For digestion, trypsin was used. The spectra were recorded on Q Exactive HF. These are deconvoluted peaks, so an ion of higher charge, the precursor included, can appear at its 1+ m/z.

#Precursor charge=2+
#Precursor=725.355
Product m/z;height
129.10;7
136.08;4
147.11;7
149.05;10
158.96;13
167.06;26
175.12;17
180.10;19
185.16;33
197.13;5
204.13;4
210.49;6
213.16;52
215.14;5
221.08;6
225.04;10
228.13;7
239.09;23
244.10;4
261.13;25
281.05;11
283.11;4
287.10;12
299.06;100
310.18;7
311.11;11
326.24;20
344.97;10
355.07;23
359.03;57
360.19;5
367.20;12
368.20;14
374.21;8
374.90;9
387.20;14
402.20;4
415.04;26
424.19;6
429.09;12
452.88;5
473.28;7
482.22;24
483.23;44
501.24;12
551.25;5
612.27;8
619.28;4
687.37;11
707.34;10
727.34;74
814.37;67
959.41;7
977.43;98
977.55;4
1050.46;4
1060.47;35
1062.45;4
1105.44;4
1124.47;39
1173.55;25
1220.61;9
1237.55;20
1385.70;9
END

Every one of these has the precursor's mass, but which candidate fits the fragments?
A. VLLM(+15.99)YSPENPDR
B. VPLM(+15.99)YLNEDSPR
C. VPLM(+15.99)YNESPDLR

A, i.e. VLLM(+15.99)YSPENPDR.

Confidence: 0.99
Fragment assignments: 136.08 is Imm-Y | 175.12 is y1 | 185.16 is a2 | 213.16 is b2 | 261.13 is int(LM(+15.99)) | 283.11 is int(M(+15.99)Y-CO) | 311.11 is int(M(+15.99)Y) | 326.24 is b3 | 374.21 is int(LLM(+15.99)) | 387.20 is y3 | 424.19 is int(LM(+15.99)Y) | 473.28 is b4 | 483.23 is y4-H2O | 501.24 is y4 | 612.27 is y5-H2O | 619.28 is y10 2+ | 727.34 is y6 | 814.37 is y7 | 959.41 is y8-H2O | 977.43 is y8 | 1060.47 is y9-CH4SO | 1124.47 is y9 | 1173.55 is y10-CH4SO | 1237.55 is y10